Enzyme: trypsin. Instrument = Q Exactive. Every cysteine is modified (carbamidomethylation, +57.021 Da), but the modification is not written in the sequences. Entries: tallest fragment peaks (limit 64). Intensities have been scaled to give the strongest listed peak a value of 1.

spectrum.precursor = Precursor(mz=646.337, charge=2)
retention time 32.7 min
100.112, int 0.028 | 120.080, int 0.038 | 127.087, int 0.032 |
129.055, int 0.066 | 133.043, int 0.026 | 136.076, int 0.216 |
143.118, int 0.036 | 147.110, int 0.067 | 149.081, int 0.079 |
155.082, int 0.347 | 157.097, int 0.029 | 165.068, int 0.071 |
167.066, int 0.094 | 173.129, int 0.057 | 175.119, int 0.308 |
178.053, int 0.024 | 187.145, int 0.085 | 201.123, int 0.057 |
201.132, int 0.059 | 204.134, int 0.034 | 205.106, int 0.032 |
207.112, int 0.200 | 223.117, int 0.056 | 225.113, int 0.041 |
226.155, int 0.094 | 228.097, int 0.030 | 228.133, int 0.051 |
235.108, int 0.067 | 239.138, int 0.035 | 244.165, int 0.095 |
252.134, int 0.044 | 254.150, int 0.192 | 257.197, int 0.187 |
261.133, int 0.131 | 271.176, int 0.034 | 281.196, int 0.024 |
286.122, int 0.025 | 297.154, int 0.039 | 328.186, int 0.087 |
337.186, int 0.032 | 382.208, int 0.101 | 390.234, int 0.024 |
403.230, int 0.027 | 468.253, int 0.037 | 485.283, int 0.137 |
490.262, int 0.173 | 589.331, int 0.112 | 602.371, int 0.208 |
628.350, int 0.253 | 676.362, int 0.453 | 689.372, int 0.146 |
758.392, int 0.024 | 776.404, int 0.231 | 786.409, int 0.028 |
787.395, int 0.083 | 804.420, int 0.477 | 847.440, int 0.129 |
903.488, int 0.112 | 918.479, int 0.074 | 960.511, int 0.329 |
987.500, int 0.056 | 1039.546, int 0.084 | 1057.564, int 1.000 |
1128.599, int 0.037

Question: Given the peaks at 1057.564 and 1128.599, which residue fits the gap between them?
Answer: Gap 71.035: alanine (A), residue mass 71.037.

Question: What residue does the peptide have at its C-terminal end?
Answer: That is arginine (R).

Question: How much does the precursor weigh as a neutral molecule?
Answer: Neutral mass = 2 × (m/z − 1.00728) = 1290.659 Da.

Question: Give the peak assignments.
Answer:
175.12,y1 +R
403.23,y3 +ID
490.26,y4 +S
589.33,y5 +V
676.36,y6 +S
804.42,y7 +Q
903.49,y8 +V
960.51,y9 +G
1057.56,y10 +P
1128.60,y11 +A
235.11,b2 +YA
786.41,y7-H2O
787.40,y7-NH3
1039.55,y10-H2O
207.11,a2
127.09,int. PG-CO
155.08,int. PG
157.10,int. GV
173.13,int. SI-CO
201.12,int. SI
228.13,int. VQ
254.15,int. PGV
382.21,int. PGVQ
136.08,immonium Y

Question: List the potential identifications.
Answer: YAPGVQSVSIDR
Reliability: confident

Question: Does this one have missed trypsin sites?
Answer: No missed cleavages.

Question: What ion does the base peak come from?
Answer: m/z 1057.564 is assigned as y10, that is, the last 10 residues (PGVQSVSIDR), charge 1+.

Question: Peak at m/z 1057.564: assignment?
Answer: The signal at m/z 1057.564 is annotated y10: the last 10 residues (PGVQSVSIDR), charge 1+.

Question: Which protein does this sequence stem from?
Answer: HMA domain-containing protein (LOC112286822, A0A2K1K2L6, Physcomitrium patens), residues 83 to 94.